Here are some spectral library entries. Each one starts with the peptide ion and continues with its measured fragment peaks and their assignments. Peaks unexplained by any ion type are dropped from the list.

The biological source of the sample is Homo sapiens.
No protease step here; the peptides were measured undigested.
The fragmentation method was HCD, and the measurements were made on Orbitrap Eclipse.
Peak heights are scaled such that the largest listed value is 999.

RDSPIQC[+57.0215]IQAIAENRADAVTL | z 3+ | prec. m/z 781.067
132.101 117 y1
215.137 120 y2-H2O
233.148 640 y2
400.196 149 internal ENR
429.200 113 b7++
569.311 226 b5
585.291 289 b10++
697.374 682 b6
857.395 241 b7
912.458 124 b16++
969.976 705 b17++
1005.493 555 b18++
1055.024 999 b19++
1059.541 301 y10
1096.556 138 b20-H2O++
1105.566 126 b20++
1169.573 154 b10
1172.615 109 y11
1243.640 137 y12
Conf.: 0.99

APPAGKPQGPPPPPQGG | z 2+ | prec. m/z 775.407
141.101 663 a2
169.097 469 b2
195.113 151 internal PP
226.119 301 internal PQ
266.152 227 b3
337.187 150 b4
358.171 307 y4
451.265 286 internal PPAGK
455.228 999 y5
548.309 166 b12++
552.280 599 y6
596.825 134 b13++
649.327 378 y7
691.359 137 y15++
739.893 392 y16++
746.387 152 y8
901.487 180 b10
998.546 121 b11
1095.590 240 b12
1381.714 919 y15
Conf.: 0.99